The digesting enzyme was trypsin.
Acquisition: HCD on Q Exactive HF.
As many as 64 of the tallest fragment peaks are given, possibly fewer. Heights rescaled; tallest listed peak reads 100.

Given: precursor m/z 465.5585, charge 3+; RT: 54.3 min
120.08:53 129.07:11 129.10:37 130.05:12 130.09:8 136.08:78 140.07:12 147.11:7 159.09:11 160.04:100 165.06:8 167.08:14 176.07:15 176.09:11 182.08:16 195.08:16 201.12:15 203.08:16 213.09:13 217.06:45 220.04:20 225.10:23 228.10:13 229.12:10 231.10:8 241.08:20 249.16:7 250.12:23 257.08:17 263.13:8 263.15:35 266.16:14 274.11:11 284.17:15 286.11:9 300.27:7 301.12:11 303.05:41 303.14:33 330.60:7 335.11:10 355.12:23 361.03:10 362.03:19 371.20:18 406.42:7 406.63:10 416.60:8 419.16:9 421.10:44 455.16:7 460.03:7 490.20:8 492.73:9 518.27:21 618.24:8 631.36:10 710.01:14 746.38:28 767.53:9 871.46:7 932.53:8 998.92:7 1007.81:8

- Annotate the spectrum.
  y1 +K at 147.11, y2 +H at 284.17, y3 +S at 371.20, y4 +F at 518.27, y5 +L at 631.36, y6 +D at 746.38, y1-H2O at 129.10, y1-NH3 at 130.09, y2-H2O at 266.16, b2-H2O at 241.08, b3-H2O at 355.12, a2 at 231.10, Imm-F at 120.08, Imm-Y at 136.08

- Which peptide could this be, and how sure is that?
  EENYLDLFSHK
Match probability: 99%

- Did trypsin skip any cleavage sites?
  The peptide contains none.

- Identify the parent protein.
  KH domain-containing, RNA-binding, signal transduction-associated protein 1 (KHDRBS1, Q07666), residues 142 to 152.